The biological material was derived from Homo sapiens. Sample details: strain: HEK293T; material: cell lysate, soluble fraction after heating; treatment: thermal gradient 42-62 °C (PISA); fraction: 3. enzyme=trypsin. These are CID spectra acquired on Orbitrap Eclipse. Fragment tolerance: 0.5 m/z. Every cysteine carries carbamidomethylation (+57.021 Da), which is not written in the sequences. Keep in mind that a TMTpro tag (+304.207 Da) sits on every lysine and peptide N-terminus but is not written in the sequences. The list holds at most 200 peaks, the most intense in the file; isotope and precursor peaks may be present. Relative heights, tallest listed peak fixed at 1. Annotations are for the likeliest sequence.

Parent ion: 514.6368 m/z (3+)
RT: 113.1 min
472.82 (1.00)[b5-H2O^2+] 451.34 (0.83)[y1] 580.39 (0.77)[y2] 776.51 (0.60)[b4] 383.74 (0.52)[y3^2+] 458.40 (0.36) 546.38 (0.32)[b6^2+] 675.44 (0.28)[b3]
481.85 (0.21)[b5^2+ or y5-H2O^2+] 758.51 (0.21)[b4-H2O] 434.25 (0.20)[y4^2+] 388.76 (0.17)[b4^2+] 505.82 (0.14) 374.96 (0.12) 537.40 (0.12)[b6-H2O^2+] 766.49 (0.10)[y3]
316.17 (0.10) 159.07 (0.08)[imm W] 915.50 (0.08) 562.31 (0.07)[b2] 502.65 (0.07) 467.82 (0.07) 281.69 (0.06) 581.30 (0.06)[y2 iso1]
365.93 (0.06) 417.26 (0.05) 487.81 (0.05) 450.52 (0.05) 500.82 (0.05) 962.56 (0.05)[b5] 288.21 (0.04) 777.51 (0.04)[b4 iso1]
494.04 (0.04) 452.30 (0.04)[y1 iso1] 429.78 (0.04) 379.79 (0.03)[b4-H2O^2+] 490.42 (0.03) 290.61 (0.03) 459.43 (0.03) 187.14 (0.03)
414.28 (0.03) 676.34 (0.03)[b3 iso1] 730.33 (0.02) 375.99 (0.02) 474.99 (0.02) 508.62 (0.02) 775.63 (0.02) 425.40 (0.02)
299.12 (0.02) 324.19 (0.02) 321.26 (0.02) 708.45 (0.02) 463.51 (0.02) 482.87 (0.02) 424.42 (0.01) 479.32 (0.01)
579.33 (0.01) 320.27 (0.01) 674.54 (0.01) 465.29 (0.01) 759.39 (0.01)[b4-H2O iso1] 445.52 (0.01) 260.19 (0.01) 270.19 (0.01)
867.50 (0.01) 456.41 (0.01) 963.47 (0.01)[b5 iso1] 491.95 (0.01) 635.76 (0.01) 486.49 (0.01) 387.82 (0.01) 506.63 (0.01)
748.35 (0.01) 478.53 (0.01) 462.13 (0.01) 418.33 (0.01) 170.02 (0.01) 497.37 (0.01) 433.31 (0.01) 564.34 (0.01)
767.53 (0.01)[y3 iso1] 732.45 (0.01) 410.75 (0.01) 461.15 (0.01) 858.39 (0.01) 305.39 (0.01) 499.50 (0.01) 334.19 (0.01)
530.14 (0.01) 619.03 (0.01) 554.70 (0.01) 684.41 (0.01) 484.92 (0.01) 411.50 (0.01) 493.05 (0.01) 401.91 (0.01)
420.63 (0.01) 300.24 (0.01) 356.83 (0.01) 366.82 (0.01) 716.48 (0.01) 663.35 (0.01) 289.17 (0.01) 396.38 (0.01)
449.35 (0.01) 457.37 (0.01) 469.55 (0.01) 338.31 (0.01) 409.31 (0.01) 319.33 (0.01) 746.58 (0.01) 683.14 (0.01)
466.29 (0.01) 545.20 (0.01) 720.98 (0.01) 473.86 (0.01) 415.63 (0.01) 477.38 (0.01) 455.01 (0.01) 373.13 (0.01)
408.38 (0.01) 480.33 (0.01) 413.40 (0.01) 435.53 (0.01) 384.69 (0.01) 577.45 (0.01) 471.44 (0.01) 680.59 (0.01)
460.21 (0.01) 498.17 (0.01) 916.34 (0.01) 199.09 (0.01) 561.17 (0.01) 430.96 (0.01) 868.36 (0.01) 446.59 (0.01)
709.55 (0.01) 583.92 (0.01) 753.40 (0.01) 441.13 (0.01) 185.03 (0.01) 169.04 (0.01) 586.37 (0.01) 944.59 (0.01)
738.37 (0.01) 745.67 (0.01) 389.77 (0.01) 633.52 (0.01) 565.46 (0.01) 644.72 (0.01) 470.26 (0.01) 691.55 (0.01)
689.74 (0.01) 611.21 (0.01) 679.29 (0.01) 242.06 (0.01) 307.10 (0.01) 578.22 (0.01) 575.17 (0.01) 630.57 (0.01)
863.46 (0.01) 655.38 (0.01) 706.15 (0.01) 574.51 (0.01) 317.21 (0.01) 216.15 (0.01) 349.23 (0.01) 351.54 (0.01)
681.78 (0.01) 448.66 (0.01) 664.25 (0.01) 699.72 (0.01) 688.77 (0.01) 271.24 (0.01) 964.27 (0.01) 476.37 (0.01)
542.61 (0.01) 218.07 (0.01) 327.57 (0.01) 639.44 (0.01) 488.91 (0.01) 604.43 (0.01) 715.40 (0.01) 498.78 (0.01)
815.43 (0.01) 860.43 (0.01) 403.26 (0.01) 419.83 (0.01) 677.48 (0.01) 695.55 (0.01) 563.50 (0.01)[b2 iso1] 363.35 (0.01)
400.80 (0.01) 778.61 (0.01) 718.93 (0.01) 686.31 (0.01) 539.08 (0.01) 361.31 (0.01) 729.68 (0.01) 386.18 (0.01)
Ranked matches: {"AWLTWEK": 0.99}
PTMs: only the fixed ones
Chemical formula: C62[13C]14H114N12[15N]4O17
Precursor error: -0.9 ppm
Matched intensity: 68%
Backbone bonds with an ion: 5 of 6
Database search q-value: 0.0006
Protein match: Retinoblastoma-associated protein (RB1, P06400)
Observed mass: 1540.889 Da
Residues whose order the peaks leave open: A1-W2